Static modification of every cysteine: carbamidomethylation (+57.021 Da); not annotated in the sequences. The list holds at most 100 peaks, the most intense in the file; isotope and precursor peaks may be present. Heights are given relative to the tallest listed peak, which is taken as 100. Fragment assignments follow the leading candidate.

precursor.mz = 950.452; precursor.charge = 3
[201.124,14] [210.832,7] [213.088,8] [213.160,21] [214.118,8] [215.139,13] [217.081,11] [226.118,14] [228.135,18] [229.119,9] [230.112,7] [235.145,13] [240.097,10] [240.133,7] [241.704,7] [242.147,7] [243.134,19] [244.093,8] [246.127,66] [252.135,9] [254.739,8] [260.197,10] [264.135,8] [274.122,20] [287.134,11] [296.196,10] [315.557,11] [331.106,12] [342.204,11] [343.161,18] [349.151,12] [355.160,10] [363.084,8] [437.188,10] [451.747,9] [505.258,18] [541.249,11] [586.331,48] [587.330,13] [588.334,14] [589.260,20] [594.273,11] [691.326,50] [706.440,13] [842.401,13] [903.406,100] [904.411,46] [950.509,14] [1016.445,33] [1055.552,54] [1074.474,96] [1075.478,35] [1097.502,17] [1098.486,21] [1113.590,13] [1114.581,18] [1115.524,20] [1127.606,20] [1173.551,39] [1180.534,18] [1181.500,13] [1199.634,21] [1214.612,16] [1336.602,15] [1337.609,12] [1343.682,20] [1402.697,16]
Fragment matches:
505.258 y(5)
691.326 y(7) +GE
903.406 y(9) +PD
1074.474 y(11) +GN
1173.551 y(12) +V
1336.602 y(13) +Y
274.122 b(2) +CI
589.260 b(5) +SEV
1016.445 b(9)
1115.524 b(10) +V
1097.502 b(10)-H2O
1098.486 b(10)-NH3
246.127 a(2)
201.124 int. IS
213.088 int. PD
213.160 int. VL
214.118 int. NV
217.081 int. SE
228.135 int. VQ
229.119 int. EV
244.093 int. GEG
349.151 int. GQY
904.411 y(9) iso1
1075.478 y(11) iso1
1337.609 y(13) iso1
ID: CISEVQANNVVLGQYVGNPDGEGEATK at M+1
Est. probability: 0.90
Other contenders: none
PTMs: only the fixed ones | Formula: C119H190N34O45S | Calculated monoisotopic mass: 2847.3345 Da | Matched intensity: 55% | Protein match: Glucose-6-phosphate 1-dehydrogenase (G6PD, P11413) | Position in protein: 294-320 | Organism: Homo sapiens | Precursor neutral mass: 2848.334 Da (M+1 peak) | Stretches of unproven order: C1-I2, S3-V5, Q6-N9, V11-Q14, G17-N18, P19-D20, G21-E22, G23-K27

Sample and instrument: The sample is from Homo sapiens. Experimental condition: material: colon mucosa biopsy; clinical group: rheumatoid arthritis, gastrointestinal healthy; method: label-free LC-MS/MS, Q Exactive Plus, positive DDA. The proteins were cleaved with trypsin. Note that fragmentation was by HCD.